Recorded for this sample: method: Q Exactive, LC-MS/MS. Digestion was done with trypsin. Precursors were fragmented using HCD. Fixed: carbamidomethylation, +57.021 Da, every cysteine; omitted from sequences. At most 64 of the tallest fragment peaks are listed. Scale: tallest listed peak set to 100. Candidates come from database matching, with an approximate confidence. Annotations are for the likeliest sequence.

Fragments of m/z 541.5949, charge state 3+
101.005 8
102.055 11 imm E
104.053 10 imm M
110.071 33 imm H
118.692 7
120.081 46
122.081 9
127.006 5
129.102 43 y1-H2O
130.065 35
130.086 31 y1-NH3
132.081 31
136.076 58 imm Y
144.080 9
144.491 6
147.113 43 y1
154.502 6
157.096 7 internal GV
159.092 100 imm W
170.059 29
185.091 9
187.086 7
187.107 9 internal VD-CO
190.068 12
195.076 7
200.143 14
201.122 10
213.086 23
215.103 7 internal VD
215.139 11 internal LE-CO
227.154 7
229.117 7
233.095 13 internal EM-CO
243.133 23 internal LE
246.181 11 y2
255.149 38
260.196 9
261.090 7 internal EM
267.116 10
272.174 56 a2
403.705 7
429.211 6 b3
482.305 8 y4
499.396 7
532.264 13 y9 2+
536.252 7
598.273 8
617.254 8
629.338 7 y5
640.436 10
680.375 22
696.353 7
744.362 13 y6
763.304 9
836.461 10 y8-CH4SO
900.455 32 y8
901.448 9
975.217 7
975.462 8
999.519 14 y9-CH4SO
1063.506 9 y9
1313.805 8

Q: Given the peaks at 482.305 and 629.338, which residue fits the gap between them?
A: It works out to 147.033, which fits methionine (M) with oxidation (residue mass 147.035).

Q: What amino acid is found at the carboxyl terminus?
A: It is lysine (K).

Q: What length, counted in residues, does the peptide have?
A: Length: 13 residues.

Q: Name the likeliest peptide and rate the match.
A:
  WLEMYGVDM[Oxidation]HVVK, secure, 99%

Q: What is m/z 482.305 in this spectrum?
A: It is y4 at m/z 482.305: the last 4 residues (HVVK), charge 1+.